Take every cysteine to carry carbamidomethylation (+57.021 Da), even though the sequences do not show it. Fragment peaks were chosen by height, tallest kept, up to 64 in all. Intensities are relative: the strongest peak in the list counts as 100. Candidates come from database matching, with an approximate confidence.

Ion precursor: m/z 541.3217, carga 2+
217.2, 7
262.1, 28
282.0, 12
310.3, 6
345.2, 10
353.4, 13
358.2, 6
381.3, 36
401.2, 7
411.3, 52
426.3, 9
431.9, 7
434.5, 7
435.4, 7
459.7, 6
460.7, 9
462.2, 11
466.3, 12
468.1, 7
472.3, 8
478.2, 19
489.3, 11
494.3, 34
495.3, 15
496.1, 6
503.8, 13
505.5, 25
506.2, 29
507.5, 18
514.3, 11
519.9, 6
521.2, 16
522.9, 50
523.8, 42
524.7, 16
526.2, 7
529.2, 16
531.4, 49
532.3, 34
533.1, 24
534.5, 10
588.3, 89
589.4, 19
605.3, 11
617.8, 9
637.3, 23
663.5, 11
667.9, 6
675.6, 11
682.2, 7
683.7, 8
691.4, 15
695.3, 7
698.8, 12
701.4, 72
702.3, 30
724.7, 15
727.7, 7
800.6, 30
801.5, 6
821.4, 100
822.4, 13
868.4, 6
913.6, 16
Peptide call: APLVIGADGIR (0.99)
Calculated mass: 1080.6291 Da
Intensity explained: 34%
Source protein: FAD-binding domain-containing protein (KP509_31G037200, A0A8T2QXV4)
Neutral mass: 1080.629 Da
Matched peaks:
345.2 y3
381.3 b4
494.3 b5
495.3 b5 iso1
514.3 y5-NH3
531.4 y5
588.3 y6
589.4 y6 iso1
701.4 y7
702.3 y7 iso1
800.6 y8
801.5 y8 iso1
913.6 y9

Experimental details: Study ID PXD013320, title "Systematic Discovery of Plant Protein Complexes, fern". The sample material stems from Ceratopteris richardii. Experimental condition: run type: fraction series; material: frond extract; extract: native extract, size exclusion chromatography. The digest was prepared with trypsin. Instrument for these spectra: Orbitrap Fusion. MS2 resolution: low (0.5 m/z tolerance).